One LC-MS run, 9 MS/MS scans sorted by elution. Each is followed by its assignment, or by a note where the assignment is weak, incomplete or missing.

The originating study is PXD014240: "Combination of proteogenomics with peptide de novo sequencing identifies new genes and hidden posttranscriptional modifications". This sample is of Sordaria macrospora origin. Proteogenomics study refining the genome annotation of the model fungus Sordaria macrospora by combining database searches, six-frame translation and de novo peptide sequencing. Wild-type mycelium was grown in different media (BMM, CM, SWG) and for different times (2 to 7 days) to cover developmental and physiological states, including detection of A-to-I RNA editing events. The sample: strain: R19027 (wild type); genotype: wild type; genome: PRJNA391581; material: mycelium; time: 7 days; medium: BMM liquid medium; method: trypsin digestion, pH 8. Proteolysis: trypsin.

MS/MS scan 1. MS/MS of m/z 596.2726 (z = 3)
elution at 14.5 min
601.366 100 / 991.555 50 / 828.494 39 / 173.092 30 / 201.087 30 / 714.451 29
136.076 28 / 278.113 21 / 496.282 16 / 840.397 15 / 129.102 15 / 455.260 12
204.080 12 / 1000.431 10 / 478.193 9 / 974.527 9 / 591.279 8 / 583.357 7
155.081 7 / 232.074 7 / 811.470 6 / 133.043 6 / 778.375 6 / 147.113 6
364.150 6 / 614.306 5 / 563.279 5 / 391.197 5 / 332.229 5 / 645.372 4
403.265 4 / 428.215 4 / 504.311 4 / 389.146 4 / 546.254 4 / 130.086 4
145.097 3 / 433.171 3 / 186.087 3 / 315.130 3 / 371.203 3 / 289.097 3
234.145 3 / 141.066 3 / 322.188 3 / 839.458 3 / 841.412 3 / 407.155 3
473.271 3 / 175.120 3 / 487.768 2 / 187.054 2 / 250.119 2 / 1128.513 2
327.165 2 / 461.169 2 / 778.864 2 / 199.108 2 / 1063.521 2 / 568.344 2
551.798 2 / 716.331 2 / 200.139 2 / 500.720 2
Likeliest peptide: C[Carbamidomethyl]AGQELKC[Carbamidomethyl]PEGWHSK
Confidence in the match: probable
Specificity: one end was not made by the enzyme
Residues the ladder does not order: C1-A2, Q4-K7, P9-E10, G11-W12
Fragment ions:
y1: 147.113
y2: 234.145
y3: 371.203
y5: 614.306
y7: 840.397
y8: 1000.431
y8++: 500.720
y13++: 778.375
b2: 232.074
b3: 289.097
y1-H2O: 129.102
y1-NH3: 130.086
a1: 133.043
a2: 204.080

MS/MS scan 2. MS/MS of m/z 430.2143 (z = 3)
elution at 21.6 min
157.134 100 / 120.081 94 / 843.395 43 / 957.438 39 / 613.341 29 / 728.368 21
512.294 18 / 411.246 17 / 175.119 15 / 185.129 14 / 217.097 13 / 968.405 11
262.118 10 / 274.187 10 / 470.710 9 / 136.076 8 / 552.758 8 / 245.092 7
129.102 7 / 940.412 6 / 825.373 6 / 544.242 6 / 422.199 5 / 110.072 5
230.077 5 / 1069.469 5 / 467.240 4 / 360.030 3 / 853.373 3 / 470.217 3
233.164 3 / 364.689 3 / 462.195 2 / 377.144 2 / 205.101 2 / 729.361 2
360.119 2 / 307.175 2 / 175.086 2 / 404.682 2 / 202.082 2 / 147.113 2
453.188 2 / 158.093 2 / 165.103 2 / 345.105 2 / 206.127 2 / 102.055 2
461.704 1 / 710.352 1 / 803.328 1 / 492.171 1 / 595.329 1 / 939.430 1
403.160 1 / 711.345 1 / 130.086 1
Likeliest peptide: AIFNDDTTHVR
Confidence in the match: confident
Specificity: one end was not made by the enzyme
Residues the ladder does not order: A1-I2
Fragment ions:
y1: 175.119
y2: 274.187
y3: 411.246
y3++: 206.127
y4: 512.294
y5: 613.341
y5++: 307.175
y6: 728.368
y6++: 364.689
y7: 843.395
y7++: 422.199
y8: 957.438
y9++: 552.758
b2: 185.129
y1-NH3: 158.093
y5-H2O: 595.329
y6-H2O: 710.352
y6-NH3: 711.345
y8-H2O: 939.430
y8-NH3: 940.412
y8-H2O++: 470.217
y8-NH3++: 470.710
b5-NH3: 544.242
a2: 157.134
int ND-CO: 202.082
int ND: 230.077
int FN: 262.118
int NDD: 345.105
int FND: 377.144
int FNDD: 492.171
immonium H: 110.072
immonium F: 120.081

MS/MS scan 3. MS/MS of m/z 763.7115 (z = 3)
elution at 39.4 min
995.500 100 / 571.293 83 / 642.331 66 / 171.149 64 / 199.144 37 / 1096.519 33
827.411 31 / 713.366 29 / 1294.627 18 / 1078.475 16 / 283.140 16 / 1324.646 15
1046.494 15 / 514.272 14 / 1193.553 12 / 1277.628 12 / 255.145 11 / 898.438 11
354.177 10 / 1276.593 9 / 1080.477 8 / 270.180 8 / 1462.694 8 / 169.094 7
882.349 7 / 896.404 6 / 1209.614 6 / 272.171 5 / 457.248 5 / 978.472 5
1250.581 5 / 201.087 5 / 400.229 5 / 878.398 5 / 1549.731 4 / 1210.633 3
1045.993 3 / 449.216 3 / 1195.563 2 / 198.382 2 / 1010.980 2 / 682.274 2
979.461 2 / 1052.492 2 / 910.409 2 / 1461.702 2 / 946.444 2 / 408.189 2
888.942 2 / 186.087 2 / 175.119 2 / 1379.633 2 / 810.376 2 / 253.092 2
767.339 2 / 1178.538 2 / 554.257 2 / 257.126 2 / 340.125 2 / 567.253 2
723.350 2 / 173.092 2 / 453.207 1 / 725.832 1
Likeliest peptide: VVAENN[Deamidated]LSHDLTPANAAGGGGAPR
Confidence in the match: possible
Close rivals: VVAEN[Deamidated]NLSHDLTPANAAGGGGAPR [unlikely]
Fragment ions for the first candidate:
y1: 175.119
y2: 272.171
y4: 400.229
y5: 457.248
y6: 514.272
y7: 571.293
y8: 642.331
y9: 713.366
y10: 827.411
y11: 898.438
y12: 995.500
y14: 1209.614
y15: 1324.646
y16: 1461.702
y19++: 888.942
y22++: 1045.993
b2: 199.144
b3: 270.180
b10: 1080.477
b12: 1294.627
b14: 1462.694
y2-NH3: 255.145
y7-NH3: 554.257
y10-NH3: 810.376
y12-NH3: 978.472
b12-H2O: 1276.593
b14-NH3++: 723.350
a2: 171.149
a10: 1052.492
int AE-CO: 173.092
int AN: 186.087
int AE: 201.087
int HD: 253.092
int ANA: 257.126
int PAN: 283.140
int SHD: 340.125
int PANA: 354.177
int N[Deamidated]LSH: 453.207

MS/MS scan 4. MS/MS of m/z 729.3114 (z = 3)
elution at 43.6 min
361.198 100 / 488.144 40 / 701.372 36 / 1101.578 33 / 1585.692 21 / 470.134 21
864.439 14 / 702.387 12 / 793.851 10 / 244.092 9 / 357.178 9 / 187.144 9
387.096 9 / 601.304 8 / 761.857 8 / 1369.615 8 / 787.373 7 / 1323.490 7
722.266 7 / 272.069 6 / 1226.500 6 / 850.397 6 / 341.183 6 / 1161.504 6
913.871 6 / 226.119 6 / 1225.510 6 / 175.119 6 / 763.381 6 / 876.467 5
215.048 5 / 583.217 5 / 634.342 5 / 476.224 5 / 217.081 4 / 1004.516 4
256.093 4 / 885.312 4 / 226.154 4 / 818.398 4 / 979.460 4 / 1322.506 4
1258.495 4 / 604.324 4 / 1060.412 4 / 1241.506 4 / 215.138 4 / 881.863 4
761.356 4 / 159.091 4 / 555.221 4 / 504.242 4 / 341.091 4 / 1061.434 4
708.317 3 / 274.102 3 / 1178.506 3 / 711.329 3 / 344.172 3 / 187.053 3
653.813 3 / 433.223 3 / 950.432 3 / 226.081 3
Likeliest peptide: C[Pyro-carbamidomethyl]AGDTITDKDM[Oxidation]DYPKDWR
Confidence in the match: likely
Fragment ions:
y1: 175.119
y2: 361.198
y3: 476.224
y4: 604.324
y5: 701.372
y6: 864.439
y7: 979.460
y10: 1369.615
y12: 1585.692
b2: 215.048
b3: 272.069
b4: 387.096
b5: 488.144
y2-NH3: 344.172
b5-H2O: 470.134
b6-H2O: 583.217
b12-CH4SO: 1258.495
a2: 187.053
int TI-CO: 187.144
int TI: 215.138
int DT: 217.081
int PK: 226.154
int AGD: 244.092
int GDT-H2O: 256.093
int GDT: 274.102
int PKD: 341.183
int DYPK: 504.242
immonium W: 159.091

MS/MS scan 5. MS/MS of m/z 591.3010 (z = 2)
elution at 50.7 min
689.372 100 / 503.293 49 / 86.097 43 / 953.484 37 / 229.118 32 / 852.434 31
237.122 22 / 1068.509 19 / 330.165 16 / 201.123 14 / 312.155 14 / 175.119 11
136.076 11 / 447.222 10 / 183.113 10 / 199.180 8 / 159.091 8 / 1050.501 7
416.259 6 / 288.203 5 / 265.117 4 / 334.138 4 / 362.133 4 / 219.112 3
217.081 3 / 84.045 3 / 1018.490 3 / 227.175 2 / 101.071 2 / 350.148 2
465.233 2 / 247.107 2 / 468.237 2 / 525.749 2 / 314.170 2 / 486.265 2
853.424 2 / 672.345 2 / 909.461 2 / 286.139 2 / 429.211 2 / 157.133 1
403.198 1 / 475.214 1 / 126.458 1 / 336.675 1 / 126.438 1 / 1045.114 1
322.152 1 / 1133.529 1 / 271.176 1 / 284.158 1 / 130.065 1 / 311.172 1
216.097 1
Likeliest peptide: LDTYWSQLR
Confidence in the match: confident
Specificity: one end was not made by the enzyme
Residues the ladder does not order: none
Fragment ions:
y1: 175.119
y2: 288.203
y3: 416.259
y4: 503.293
y5: 689.372
y6: 852.434
y7: 953.484
y8: 1068.509
b2: 229.118
b3: 330.165
y2-NH3: 271.176
y4-NH3: 486.265
y5-NH3: 672.345
y5-NH3++: 336.675
y7-H2O++: 468.237
y8-H2O: 1050.501
y8-H2O++: 525.749
b3-H2O: 312.155
b4-H2O: 475.214
a2: 201.123
int SQ: 216.097
int DT: 217.081
int TY-CO: 237.122
int TY-H2O: 247.107
int TY: 265.117
int YW-CO: 322.152
int YW: 350.148
immonium Q-NH3: 84.045
immonium L/I: 86.097
immonium Q: 101.071
immonium Y: 136.076
immonium W: 159.091

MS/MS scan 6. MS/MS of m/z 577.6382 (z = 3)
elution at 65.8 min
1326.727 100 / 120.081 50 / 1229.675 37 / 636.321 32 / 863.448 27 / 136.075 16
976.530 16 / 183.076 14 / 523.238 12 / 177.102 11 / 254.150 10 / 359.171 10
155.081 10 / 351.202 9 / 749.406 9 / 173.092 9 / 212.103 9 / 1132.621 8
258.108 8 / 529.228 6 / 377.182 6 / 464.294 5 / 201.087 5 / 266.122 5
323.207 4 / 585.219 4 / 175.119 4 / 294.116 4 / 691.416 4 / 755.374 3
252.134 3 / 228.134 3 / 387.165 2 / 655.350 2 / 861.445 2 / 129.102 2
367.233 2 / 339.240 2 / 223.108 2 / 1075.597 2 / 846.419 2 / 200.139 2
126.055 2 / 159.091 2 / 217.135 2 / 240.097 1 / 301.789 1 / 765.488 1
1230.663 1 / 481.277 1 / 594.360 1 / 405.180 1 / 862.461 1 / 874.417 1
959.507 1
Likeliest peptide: EAGFPPGVINIIN[Ammonia-loss]GHGR
Confidence in the match: likely
Fragment ions:
y1: 175.119
y5: 523.238
y6: 636.321
y7: 749.406
y8: 863.448
y9: 976.530
y10: 1075.597
y11: 1132.621
y12: 1229.675
y13: 1326.727
b2: 201.087
b3: 258.108
b4: 405.180
b8: 755.374
y8-NH3: 846.419
y9-NH3: 959.507
y13-NH3++: 655.350
b2-H2O: 183.076
b3-H2O: 240.097
b4-H2O: 387.165
a2: 173.092
a4: 377.182
int PG: 155.081
int IN-CO: 200.139
int IN: 228.134
int PPG: 252.134
int PGV: 254.150
int PPGV: 351.202
int PGVI: 367.233
int PGVIN: 481.277
int PGVINI: 594.360
immonium F: 120.081

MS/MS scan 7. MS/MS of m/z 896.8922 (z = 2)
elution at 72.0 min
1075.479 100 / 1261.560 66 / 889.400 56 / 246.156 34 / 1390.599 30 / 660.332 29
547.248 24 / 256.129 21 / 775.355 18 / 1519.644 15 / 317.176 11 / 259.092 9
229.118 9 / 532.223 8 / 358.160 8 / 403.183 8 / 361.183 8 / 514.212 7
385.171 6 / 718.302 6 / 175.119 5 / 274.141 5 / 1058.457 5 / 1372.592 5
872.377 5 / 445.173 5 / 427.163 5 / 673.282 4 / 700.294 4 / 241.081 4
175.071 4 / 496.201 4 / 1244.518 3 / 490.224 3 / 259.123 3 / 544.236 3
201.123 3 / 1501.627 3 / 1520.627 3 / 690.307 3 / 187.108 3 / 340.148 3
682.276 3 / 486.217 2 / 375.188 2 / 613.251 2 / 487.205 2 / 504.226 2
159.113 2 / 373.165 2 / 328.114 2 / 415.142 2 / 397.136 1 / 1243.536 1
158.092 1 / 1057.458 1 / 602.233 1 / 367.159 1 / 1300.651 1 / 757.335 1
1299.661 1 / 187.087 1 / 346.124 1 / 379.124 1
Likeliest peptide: SSVEEWWNDLGEDAR
Confidence in the match: confident
Specificity: one end was not made by the enzyme
Residues the ladder does not order: none
Fragment ions:
y1: 175.119
y2: 246.156
y3: 361.183
y4: 490.224
y5: 547.248
y6: 660.332
y7: 775.355
y8: 889.400
y9: 1075.479
y10: 1261.560
y11: 1390.599
y12: 1519.644
b2: 175.071
b3: 274.141
b4: 403.183
b5: 532.223
b6: 718.302
y1-NH3: 158.092
y8-NH3: 872.377
y9-H2O: 1057.458
y9-NH3: 1058.457
y11-H2O: 1372.592
y12-H2O: 1501.627
b3-H2O: 256.129
b4-H2O: 385.171
b5-H2O: 514.212
b6-H2O: 700.294
a4: 375.188
a5: 504.226
a6: 690.307
int SV-CO: 159.113
int SV: 187.108
int VE-CO: 201.123
int VE: 229.118
int EE-H2O: 241.081
int EE: 259.092
int VEE-H2O: 340.148
int VEE: 358.160
int WW: 373.165
int EEW-H2O: 427.163
int EEW: 445.173
int WWN: 487.205
int VEEW: 544.236
int WWND: 602.233

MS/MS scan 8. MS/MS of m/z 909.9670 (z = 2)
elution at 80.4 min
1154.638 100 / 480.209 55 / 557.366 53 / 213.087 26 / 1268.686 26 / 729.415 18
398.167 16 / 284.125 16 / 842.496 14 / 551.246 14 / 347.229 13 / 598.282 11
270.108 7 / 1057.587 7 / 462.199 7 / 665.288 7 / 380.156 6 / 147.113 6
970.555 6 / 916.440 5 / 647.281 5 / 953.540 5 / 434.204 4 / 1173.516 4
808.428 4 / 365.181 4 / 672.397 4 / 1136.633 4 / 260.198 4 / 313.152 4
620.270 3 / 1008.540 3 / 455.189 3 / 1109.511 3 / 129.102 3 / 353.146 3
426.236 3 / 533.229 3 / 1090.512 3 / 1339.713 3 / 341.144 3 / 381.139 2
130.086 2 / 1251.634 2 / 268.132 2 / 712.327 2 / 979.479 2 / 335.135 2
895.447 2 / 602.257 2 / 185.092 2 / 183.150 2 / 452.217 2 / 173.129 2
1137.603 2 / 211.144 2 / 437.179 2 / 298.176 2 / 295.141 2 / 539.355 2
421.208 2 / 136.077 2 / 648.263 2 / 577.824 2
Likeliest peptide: LN[Ammonia-loss]GPDANPSQLGDPISLK
Confidence in the match: likely
Fragment ions:
y1: 147.113
y2: 260.198
y3: 347.229
y5: 557.366
y6: 672.397
y7: 729.415
y8: 842.496
y9: 970.555
y10: 1057.587
y11: 1154.638
y11++: 577.824
y12: 1268.686
y13: 1339.713
b3: 268.132
b4: 365.181
b5: 480.209
b6: 551.246
b7: 665.288
b11: 1090.512
y1-H2O: 129.102
y1-NH3: 130.086
y5-H2O: 539.355
y9-NH3: 953.540
y11-H2O: 1136.633
y11-NH3: 1137.603
b5-H2O: 462.199
b6-H2O: 533.229
b7-H2O: 647.281
b7-NH3: 648.263
a5: 452.217
int PI-CO: 183.150
int PS: 185.092
int PI: 211.144
int PD: 213.087
int GPD: 270.108
int PDA: 284.125
int PSQ-H2O: 295.141
int PIS: 298.176
int PSQ: 313.152
int GPDA: 341.144
int PDAN: 398.167
int PSQL: 426.236
int PSQLGD: 598.282

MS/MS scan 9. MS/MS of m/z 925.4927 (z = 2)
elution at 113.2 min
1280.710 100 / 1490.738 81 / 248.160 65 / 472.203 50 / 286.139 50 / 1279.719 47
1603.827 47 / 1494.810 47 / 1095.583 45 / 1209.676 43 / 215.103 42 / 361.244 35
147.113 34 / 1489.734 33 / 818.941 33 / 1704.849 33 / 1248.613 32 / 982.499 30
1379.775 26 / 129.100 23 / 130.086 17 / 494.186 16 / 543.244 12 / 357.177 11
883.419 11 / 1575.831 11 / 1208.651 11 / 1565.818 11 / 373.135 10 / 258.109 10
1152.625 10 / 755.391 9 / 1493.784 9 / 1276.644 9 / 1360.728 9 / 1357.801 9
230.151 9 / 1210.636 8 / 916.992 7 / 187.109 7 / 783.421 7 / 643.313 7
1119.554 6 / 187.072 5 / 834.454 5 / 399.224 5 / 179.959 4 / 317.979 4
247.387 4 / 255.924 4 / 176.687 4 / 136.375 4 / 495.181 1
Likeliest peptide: VDAADVALLVEELELTK + a sodium ion in place of a proton (+21.982 Da) (site open)
Confidence in the match: probable
Fragment ions:
y1: 147.113
y2: 248.160
y3: 361.244
y8: 982.499
y9: 1095.583
y11: 1279.719
b2: 215.103
b3: 286.139
b4: 357.177
b5: 472.203
b8: 755.391
b14: 1489.734
y1-H2O: 129.100
y1-NH3: 130.086
y2-H2O: 230.151
a2: 187.109
int DA: 187.072
int DAA: 258.109
int DAAD: 373.135
int DVAL: 399.224